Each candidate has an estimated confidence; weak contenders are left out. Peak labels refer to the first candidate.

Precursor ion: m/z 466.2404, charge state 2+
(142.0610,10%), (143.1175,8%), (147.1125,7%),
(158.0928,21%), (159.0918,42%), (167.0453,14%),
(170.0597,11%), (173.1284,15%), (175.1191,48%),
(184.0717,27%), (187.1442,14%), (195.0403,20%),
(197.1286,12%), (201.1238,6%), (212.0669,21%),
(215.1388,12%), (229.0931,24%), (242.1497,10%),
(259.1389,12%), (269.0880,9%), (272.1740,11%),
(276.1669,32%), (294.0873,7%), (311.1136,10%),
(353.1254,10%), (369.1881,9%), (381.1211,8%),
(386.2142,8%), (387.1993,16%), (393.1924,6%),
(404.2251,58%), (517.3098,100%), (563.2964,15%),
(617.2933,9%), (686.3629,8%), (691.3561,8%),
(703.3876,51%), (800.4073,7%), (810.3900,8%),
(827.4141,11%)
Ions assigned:
517.3098 → y4
404.2251 → y3
703.3876 → y5
175.1191 → y1
159.0918 → immonium W
276.1669 → y2
229.0931 → b2
158.0928 → y1-NH3
212.0669 → b2-NH3
387.1993 → y3-NH3
259.1389 → y2-NH3
242.1497 → int(LQ)
386.2142 → y3-H2O
686.3629 → y5-NH3
800.4073 → y6-NH3
Interpretation: NNWLQTR
Probability correct: 0.99
Modifications: none
Theoretical neutral mass: 930.4672 Da
Precursor mass error: -1.0 ppm
Intensity explained: 62%
Cleavages seen: 5 of 6
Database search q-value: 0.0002
Protein match: Elongation factor 1-beta (MMYC01_202552, A0A175W804)
Location: 16-22
Species: Madurella mycetomatis

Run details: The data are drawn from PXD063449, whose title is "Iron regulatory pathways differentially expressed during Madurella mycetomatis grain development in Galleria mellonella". The sample under study is from Madurella mycetomatis. Madurella mycetomatis grain formation was studied in a Galleria mellonella larval infection model by transcriptomics. Conditions of this sample: strain: MM55; material: mycelia; treatment: iron limitation; time: 7 days; medium: iron-deplete yeast nitrogen base with glucose and glutamine, pH 6.5; extract: SDS lysate, FASP tryptic digest. The proteins had been digested by trypsin. Acquisition details: instrument Q Exactive, fragmentation HCD.